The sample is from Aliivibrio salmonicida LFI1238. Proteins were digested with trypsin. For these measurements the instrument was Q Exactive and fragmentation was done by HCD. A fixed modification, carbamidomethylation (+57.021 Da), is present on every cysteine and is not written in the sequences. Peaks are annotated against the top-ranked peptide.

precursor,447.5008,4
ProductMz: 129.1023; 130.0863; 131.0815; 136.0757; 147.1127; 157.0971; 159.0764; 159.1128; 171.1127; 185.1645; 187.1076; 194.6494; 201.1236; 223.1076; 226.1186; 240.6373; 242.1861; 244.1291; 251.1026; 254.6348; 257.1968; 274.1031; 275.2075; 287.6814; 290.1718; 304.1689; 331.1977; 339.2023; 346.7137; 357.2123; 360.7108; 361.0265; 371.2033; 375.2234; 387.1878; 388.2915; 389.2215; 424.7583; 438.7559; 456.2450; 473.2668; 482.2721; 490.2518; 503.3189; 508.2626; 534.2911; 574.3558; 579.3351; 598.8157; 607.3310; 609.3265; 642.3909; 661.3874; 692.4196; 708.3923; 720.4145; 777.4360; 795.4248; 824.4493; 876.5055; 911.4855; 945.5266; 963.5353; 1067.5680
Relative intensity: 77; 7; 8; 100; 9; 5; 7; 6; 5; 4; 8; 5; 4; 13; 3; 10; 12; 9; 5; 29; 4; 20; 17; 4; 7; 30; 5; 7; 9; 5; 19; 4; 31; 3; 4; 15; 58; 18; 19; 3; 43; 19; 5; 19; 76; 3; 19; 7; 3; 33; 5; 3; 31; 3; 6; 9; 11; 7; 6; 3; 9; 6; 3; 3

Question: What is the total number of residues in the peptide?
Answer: 16 residues.

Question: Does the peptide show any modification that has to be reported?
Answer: None to report.

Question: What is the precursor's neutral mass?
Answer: 1785.974 Da, obtained as 4 × (m/z − 1.00728).

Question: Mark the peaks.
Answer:
- y1 +K, 147.1127
- y2 +K, 275.2075
- y3 +L, 388.2915
- y3^2+, 194.6494
- y4 +D, 503.3189
- y5 +A, 574.3558
- y5^2+, 287.6814
- y6 +S, 661.3874
- y6^2+, 331.1977
- y7 +Y, 824.4493
- y8 +S, 911.4855
- y8^2+, 456.2450
- y10 +GV, 1067.5680
- y10^2+, 534.2911
- b3 +RVD, 371.2033
- b4 +H, 508.2626
- b4^2+, 254.6348
- b5 +V, 607.3310
- b5^2+, 304.1689
- b6 +I, 720.4145
- b6^2+, 360.7108
- b7 +G, 777.4360
- b7^2+, 389.2215
- b8 +V, 876.5055
- b8^2+, 438.7559
- b9 +S, 963.5353
- b9^2+, 482.2721
- y1-H2O, 129.1023
- y1-NH3, 130.0863
- y2-H2O, 257.1968
- b4-H2O, 490.2518
- b9-H2O, 945.5266
- b9-H2O^2+, 473.2668
- a5, 579.3351
- a6, 692.4196
- internal SA-CO, 131.0815
- internal GV, 157.0971
- internal SA, 159.0764
- internal VS-CO, 159.1128
- internal IG, 171.1127
- internal VS, 187.1076
- internal SY-CO, 223.1076
- internal GVS-H2O, 226.1186
- internal LK, 242.1861
- internal GVS, 244.1291
- internal SY, 251.1026
- internal SAD, 274.1031
- internal DLK, 357.2123
- internal SADL, 387.1878
- immonium Y, 136.0757

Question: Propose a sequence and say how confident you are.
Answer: RVDHVIGVSYSADLKK
Confidence in the match: 99%

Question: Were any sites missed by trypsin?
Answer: 2: after R1 and K15.